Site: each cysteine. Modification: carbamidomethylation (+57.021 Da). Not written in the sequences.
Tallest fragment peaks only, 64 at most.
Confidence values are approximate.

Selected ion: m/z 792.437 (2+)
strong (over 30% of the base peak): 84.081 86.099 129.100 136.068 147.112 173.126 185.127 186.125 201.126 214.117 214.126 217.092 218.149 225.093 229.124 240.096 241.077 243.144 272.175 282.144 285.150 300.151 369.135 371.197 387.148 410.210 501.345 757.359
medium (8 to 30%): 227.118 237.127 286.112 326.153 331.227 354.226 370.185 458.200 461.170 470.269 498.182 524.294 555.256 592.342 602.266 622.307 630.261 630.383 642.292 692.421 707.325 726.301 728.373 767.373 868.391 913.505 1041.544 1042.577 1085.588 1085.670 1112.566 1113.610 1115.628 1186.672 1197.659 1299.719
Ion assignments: y1 (147.11); y2 (218.15); y5 (501.35); y6 (630.38); y12 (1299.72); b2 (214.12); b3 (285.15); y2-NH3 (201.13); a2 (186.13); internal EEQ (387.15); Imm-K-NH3 (84.08); Imm-L/I (86.10)
Leading candidate: NVALEEQAVEAVLAK 0.90
Elemental formula: C69H118N18O24
Calculated mass: 1582.8566 Da
Intensity explained: 27%
Bond coverage: 6 of 14
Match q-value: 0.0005
Neutral mass: 1582.859 Da

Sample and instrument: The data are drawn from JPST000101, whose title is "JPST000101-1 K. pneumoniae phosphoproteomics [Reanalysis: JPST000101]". Sample species: Klebsiella pneumoniae. Phosphoproteomics of bacteria using a phosphopeptide enrichment protocol designed to identify over 1000 phosphopeptides from a single bacterial sample, used to define serine/threonine phosphorylation motifs. Conditions of this sample: extract: phosphopeptide enrichment. Proteins were proteolysed with trypsin. MS/MS acquired on TripleTOF 5600.